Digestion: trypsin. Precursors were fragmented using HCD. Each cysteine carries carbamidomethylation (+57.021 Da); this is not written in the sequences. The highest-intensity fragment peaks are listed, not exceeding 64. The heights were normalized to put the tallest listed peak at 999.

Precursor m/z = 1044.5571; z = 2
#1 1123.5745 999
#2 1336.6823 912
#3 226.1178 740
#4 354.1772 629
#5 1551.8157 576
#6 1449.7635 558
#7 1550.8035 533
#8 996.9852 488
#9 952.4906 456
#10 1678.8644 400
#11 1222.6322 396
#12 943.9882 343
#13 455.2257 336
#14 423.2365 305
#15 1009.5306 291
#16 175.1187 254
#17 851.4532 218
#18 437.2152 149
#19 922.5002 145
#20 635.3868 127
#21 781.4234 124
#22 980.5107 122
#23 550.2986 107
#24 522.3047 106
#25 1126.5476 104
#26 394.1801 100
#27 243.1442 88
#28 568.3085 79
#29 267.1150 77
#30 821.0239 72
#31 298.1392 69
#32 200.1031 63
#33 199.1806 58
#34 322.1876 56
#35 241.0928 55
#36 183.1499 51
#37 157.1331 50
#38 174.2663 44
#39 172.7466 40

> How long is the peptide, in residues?
The peptide has 19 residues.

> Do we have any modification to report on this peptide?
No modification to report.

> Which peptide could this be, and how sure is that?
* ALPQQTLNVNSASELVTFR - 99%

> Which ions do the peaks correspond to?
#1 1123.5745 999 [y10]
#2 1336.6823 912 [y12]
#3 226.1178 740 [internal PQ]
#4 354.1772 629 [internal PQQ]
#5 1551.8157 576 [y14 isotope]
#6 1449.7635 558 [y13]
#7 1550.8035 533 [y14]
#8 996.9852 488 [none]
#9 952.4906 456 [y17^2+]
#10 1678.8644 400 [y15]
#11 1222.6322 396 [y11]
#12 943.9882 343 [y17-NH3^2+]
#13 455.2257 336 [internal PQQT]
#14 423.2365 305 [y3]
#15 1009.5306 291 [y9]
#16 175.1187 254 [y1]
#17 851.4532 218 [y7]
#18 437.2152 149 [none]
#19 922.5002 145 [y8]
#20 635.3868 127 [y5]
#21 781.4234 124 [none]
#22 980.5107 122 [none]
#23 550.2986 107 [none]
#24 522.3047 106 [y4]
#25 1126.5476 104 [none]
#26 394.1801 100 [none]
#27 243.1442 88 [none]
#28 568.3085 79 [internal PQQTL]
#29 267.1150 77 [none]
#30 821.0239 72 [none]
#31 298.1392 69 [none]
#32 200.1031 63 [none]
#33 199.1806 58 [none]
#34 322.1876 56 [y2]
#35 241.0928 55 [none]
#36 183.1499 51 [none]
#37 157.1331 50 [a2]
#38 174.2663 44 [none]
#39 172.7466 40 [none]